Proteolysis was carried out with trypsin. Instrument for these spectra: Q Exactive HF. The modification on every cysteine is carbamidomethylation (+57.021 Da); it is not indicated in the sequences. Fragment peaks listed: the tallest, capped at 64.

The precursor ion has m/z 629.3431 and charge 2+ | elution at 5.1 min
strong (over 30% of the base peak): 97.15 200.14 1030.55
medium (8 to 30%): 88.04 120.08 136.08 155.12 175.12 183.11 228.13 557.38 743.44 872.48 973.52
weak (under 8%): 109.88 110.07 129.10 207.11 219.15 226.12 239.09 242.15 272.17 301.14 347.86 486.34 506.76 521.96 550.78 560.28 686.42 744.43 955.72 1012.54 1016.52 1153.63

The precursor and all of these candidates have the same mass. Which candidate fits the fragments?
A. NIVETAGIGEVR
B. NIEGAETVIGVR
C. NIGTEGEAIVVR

Candidate C: NIGTEGEAIVVR. Matched ions (b and y): 3 for A, 3 for B and 9 for C.

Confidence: 99%
Peak assignments: {"y(1)": 175.12, "a(2)": 200.14, "b(2)": 228.13, "y(4)": 486.34, "y(5)": 557.38, "y(6)": 686.42, "y(7)": 743.44, "y(8)": 872.48, "y(9)": 973.52, "y(10)-H2O": 1012.54, "y(10)": 1030.55}